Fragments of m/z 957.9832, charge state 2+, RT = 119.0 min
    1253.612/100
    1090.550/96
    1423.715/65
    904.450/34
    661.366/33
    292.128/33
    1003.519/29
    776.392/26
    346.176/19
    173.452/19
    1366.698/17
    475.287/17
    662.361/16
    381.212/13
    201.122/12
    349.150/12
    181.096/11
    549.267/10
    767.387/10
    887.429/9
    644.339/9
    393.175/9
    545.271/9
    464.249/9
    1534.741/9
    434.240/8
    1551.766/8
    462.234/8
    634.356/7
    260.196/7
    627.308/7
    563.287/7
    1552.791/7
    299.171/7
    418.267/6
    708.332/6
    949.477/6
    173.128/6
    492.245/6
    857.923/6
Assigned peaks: y2 +IK at 260.196; y4 +SA at 418.267; y5 +G at 475.287; y6 +W at 661.366; y7 +D at 776.392; y8 +Q at 904.450; y9 +V at 1003.519; y10 +S at 1090.550; y11 +Y at 1253.612; y11(2+) at 627.308; y12 +L at 1366.698; y13 +G at 1423.715; y14 +Q at 1551.766; y15(2+) +Y at 857.923; b2 +VT at 201.122; b4 +YQ at 492.245; b5 +G at 549.267; y8-NH3 at 887.429; y14-NH3 at 1534.741; y14-H2O(2+) at 767.387; b3-H2O at 346.176; b6-H2O at 644.339; a2 at 173.128; a4 at 464.249; precursor-NH3(2+) at 949.477; int. YQ at 292.128; int. QGL at 299.171; int. YQG at 349.150; int. TYQ at 393.175; int. YQGL at 462.234
Best match: VTYQGLYSVQDWGSAIK, probability 99%
Calculated mass: 1913.9523 Da; Precursor mass error: -0.3 ppm; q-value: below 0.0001; Protein: Uroporphyrinogen decarboxylase (ABID13_002836, A0A3E2VSA2); Precursor neutral mass: 1913.952 Da

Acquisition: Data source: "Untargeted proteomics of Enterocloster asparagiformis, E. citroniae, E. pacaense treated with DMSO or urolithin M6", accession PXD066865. Protease for the digest: trypsin. The instrument was Orbitrap Fusion.